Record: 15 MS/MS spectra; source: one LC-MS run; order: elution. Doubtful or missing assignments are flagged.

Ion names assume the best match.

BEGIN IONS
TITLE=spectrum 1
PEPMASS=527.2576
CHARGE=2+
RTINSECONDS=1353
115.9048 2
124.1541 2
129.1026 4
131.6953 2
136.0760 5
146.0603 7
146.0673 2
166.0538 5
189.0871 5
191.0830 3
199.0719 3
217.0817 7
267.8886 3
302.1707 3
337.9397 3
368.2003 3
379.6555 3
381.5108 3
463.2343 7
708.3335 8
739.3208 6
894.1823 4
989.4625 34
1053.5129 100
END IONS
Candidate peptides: no peptide assigned

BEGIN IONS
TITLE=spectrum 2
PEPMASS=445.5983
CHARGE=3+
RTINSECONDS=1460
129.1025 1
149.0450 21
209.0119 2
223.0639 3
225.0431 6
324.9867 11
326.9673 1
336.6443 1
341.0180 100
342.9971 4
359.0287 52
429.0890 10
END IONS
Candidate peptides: not identified

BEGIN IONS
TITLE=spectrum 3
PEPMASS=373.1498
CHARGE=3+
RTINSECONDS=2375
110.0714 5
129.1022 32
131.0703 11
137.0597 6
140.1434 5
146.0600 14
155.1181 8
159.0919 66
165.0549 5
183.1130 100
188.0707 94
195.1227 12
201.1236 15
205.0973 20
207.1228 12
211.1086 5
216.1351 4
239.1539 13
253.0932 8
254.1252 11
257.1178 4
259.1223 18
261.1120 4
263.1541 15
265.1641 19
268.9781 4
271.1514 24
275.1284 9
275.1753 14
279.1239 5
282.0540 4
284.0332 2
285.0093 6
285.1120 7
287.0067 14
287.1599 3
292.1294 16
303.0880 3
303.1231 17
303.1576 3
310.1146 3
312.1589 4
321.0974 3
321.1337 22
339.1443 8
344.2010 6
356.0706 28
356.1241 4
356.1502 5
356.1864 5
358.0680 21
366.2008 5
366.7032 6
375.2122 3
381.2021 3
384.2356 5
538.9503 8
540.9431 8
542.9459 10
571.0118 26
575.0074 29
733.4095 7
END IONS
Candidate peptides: not identified

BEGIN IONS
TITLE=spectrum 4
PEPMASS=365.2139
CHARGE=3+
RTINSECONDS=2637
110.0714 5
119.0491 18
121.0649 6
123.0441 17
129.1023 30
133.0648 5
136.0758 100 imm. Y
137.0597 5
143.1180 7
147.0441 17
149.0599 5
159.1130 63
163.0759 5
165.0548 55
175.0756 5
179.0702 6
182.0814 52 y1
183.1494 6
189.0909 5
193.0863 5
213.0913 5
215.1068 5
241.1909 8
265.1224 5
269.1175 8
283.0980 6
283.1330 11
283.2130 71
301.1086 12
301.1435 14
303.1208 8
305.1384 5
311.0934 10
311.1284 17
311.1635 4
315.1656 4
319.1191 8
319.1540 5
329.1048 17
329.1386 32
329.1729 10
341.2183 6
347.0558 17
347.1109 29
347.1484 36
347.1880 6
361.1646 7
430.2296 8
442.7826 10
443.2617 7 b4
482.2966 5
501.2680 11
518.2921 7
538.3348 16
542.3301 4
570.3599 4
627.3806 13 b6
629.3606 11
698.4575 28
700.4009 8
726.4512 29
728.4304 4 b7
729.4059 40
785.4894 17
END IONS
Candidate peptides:
#1 KVNTALTALY (probable)

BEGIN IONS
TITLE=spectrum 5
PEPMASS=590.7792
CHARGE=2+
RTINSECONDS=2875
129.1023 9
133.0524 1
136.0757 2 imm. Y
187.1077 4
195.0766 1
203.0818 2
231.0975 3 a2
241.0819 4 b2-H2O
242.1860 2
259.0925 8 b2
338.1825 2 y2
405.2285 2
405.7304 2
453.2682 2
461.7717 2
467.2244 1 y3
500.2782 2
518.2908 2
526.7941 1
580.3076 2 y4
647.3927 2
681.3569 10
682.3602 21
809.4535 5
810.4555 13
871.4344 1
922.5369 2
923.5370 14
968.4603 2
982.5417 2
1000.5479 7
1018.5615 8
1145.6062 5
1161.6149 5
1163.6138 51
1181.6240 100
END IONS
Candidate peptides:
#1 EEDQVIEYR (favoured)

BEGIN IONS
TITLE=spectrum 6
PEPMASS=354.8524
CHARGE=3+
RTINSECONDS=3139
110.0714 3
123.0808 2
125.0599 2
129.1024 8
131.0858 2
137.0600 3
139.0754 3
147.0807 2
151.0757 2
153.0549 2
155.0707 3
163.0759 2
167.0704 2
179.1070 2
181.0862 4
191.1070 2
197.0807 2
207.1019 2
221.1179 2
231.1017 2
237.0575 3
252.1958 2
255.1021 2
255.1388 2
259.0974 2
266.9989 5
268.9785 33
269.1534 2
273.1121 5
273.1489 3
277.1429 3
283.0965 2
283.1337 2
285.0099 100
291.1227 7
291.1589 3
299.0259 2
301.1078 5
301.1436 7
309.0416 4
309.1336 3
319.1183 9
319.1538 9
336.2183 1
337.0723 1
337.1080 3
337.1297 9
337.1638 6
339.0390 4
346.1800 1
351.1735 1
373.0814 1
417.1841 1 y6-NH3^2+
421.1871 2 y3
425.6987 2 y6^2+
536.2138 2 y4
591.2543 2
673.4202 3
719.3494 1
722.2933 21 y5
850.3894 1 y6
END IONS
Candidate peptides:
#1 IVKWDRDM (probable)

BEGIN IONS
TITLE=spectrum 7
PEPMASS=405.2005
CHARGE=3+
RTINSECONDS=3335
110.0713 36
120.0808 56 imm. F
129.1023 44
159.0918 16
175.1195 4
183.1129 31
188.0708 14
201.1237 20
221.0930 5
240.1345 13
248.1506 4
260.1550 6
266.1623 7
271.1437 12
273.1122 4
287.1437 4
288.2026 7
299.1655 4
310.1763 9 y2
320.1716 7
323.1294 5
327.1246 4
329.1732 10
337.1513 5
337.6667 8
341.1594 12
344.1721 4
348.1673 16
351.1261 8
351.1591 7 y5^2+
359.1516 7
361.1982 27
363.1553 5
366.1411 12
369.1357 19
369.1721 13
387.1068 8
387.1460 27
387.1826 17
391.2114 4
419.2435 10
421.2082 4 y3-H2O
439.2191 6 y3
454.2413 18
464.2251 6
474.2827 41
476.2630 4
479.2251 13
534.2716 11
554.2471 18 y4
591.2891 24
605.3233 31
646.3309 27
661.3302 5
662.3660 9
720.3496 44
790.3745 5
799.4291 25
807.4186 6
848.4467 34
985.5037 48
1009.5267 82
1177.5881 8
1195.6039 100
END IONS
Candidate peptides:
#1 NERLFDEKY (probable)
Probably co-isolated: EVHKDMIRW (3+, m/z 405.21): 361.1982 [y2], 474.2827 [y3], 605.3233 [y4], 720.3496 [y5], 848.4467 [y6], 985.5037 [y7], 1009.5267 [b8]

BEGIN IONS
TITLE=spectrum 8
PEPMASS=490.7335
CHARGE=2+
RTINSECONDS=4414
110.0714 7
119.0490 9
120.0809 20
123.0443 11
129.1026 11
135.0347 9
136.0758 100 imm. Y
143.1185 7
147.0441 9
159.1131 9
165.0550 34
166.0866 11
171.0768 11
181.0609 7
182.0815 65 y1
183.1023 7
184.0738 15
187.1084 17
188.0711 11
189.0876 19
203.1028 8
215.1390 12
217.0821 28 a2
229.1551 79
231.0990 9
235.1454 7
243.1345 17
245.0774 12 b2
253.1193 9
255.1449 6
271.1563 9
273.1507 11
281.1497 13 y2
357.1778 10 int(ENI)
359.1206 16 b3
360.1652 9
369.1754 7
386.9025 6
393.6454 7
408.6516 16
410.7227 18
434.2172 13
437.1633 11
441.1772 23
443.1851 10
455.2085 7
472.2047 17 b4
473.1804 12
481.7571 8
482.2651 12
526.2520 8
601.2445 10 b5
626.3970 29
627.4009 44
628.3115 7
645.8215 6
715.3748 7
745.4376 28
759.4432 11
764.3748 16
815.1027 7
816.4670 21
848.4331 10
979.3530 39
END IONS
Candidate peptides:
#1 DENIEVVY (probable)

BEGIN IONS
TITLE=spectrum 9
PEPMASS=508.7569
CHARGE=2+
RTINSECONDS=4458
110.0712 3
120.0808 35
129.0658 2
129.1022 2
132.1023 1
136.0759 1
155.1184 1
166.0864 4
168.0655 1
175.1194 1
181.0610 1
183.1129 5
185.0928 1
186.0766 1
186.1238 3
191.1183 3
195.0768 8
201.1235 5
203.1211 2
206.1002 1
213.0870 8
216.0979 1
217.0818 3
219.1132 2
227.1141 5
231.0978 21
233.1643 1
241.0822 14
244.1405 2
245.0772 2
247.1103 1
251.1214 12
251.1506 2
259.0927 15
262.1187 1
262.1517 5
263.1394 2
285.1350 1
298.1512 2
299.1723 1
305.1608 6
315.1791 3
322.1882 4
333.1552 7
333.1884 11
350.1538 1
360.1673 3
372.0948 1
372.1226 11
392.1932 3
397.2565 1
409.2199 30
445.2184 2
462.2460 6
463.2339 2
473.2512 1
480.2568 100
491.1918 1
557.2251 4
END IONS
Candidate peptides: none found

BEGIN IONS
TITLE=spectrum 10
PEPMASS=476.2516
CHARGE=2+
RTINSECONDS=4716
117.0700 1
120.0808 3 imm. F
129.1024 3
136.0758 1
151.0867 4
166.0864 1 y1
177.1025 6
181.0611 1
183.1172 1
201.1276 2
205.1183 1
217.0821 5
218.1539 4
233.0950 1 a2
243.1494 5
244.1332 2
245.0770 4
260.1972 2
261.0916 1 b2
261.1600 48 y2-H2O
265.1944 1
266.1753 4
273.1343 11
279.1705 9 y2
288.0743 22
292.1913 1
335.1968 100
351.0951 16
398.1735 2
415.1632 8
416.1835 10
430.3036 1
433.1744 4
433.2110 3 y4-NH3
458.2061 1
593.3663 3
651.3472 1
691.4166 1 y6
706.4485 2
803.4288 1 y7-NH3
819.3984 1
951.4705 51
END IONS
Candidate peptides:
#1 MEIKGNLF (outside chance)

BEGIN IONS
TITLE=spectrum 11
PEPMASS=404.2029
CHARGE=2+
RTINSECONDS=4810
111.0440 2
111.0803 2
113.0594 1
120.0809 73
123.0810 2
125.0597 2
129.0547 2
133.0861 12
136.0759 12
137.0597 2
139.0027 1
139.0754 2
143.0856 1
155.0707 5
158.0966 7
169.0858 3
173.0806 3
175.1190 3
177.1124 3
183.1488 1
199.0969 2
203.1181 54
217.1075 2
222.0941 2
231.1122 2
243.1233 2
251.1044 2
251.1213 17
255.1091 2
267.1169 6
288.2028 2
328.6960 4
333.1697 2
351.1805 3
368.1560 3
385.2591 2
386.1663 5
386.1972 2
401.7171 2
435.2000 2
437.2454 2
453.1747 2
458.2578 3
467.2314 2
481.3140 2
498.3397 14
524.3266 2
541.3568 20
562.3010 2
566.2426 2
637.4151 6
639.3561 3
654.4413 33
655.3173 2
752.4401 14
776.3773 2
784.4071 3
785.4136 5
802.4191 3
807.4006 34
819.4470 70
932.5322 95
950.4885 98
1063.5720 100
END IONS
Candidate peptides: no reliable match

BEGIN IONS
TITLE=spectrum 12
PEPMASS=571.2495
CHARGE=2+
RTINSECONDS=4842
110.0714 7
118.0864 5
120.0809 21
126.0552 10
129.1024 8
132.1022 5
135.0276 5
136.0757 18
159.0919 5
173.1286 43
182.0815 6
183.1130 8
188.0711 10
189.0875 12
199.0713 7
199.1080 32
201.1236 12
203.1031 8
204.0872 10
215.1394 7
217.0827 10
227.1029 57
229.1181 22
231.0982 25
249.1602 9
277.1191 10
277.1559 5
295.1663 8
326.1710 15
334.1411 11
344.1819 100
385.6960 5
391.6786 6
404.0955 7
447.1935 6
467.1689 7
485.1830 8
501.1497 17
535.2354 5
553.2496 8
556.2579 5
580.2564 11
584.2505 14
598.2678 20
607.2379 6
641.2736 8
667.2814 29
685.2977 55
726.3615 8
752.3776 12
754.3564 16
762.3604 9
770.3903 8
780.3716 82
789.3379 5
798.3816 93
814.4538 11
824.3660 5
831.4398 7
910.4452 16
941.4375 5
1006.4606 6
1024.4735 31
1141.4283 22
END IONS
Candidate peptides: no reliable match

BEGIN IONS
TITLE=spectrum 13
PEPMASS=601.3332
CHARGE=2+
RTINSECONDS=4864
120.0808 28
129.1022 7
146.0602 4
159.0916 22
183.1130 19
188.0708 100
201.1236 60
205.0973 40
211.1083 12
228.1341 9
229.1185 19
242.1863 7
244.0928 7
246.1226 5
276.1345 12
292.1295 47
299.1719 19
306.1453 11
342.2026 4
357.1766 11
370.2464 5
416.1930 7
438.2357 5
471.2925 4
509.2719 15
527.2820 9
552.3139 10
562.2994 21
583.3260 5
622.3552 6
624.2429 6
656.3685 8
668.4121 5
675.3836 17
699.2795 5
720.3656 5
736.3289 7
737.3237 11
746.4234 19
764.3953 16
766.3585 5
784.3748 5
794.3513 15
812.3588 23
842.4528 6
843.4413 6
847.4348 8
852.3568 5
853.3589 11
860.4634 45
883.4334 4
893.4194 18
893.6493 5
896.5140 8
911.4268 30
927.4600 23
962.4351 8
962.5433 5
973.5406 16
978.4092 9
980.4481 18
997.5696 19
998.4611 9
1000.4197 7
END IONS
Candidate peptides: no reliable match

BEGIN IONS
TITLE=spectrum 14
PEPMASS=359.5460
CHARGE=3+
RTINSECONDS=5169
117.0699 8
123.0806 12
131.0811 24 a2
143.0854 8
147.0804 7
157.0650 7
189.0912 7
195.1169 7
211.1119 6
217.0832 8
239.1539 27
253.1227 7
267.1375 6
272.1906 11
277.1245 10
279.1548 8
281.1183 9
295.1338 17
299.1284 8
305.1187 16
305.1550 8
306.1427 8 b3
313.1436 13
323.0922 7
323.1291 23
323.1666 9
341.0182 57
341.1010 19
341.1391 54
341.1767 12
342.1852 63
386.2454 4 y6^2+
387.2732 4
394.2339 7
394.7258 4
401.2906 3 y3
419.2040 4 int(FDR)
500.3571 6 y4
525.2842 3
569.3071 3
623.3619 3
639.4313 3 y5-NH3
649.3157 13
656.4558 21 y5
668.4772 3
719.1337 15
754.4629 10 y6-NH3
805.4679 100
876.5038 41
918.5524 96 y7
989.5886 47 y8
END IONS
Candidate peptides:
#1 SAFDRVLRL (secure)

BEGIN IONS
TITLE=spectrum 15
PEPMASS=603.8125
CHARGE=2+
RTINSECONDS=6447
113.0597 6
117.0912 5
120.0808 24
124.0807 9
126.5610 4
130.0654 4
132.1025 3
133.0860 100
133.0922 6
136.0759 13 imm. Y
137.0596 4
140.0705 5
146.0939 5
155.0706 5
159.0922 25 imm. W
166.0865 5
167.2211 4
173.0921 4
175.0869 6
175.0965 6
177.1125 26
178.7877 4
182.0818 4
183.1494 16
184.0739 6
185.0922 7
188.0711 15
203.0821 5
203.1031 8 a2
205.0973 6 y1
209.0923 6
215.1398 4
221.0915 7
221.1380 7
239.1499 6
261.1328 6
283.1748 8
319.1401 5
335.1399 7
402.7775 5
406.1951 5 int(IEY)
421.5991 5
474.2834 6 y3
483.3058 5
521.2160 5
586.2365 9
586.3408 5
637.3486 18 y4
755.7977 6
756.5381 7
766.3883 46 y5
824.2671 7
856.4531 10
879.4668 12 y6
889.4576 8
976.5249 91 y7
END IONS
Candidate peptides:
#1 ETPIEYLRW (secure)

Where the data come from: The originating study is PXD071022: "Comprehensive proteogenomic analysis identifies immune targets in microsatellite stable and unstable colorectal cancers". The specimen is from Homo sapiens. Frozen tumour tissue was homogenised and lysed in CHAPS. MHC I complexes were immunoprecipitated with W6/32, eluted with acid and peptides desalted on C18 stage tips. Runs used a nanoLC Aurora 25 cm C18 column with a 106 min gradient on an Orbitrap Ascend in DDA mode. Experimental condition: material: primary tumor tissue (large intestine); clinical group: colorectal adenocarcinoma; extract: HLA class I peptides (W6/32 immunoprecipitation). There was no protease digestion in this experiment. Note that the instrument was Orbitrap Ascend.